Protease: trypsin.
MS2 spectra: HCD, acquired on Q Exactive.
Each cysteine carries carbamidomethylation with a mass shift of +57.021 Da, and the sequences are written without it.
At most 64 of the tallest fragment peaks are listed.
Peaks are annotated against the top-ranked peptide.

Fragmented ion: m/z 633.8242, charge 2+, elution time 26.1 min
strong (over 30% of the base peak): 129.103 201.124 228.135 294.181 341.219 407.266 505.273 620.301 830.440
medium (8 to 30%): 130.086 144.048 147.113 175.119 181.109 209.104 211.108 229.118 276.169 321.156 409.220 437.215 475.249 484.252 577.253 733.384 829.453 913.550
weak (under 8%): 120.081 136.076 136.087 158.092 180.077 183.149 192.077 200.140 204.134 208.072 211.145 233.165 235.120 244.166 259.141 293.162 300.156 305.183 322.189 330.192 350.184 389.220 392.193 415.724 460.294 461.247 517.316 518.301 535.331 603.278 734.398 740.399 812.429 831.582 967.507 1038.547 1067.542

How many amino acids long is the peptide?
Length: 11 residues.

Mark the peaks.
{"175.119": "y1", "276.169": "y2", "505.273": "y4", "620.301": "y5", "733.384": "y6", "830.440": "y7", "415.724": "y7 2+", "484.252": "y8 2+", "229.118": "b2", "300.156": "b3", "437.215": "b4", "158.092": "y1-NH3", "259.141": "y2-NH3", "603.278": "y5-NH3", "812.429": "y7-H2O", "475.249": "y8-H2O 2+", "211.108": "b2-H2O", "201.124": "a2", "409.220": "a4", "181.109": "internal AH-CO", "183.149": "internal PI-CO", "209.104": "internal AH", "211.145": "internal PI", "235.120": "internal HP", "322.189": "internal IAH"}

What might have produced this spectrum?
DIAHPIN[Deamidated]TQTR, confident